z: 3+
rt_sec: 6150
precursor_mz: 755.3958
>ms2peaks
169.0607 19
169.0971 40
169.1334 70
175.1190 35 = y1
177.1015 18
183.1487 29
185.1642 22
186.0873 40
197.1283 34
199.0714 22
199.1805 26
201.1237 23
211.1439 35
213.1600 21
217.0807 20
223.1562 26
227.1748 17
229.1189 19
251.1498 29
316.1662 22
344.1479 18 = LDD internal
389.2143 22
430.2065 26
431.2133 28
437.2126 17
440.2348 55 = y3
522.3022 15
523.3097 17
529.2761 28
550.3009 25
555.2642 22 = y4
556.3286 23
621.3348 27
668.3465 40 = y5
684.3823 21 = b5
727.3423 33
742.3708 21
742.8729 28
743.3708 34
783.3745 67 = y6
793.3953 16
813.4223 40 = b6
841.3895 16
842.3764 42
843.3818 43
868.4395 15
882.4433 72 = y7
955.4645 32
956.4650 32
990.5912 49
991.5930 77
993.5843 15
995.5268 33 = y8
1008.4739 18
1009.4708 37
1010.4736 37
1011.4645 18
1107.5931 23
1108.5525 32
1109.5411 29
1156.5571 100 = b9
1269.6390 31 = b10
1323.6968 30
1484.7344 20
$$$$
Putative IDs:
1. (cam)-TRLQQELDDLLVDLDHQR [low, 60%]

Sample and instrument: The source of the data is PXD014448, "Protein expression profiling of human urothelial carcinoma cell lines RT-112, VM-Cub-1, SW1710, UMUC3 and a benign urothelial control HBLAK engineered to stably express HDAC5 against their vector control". The sample derives from Homo sapiens. Sample details: strain: SW1710; material: cultured cells; genotype: HDAC5 overexpression (lentiviral); health: urothelial carcinoma; medium: DMEM GlutaMAX with 10% fetal calf serum. Proteolysis was carried out with trypsin. Acquisition: HCD on Q Exactive.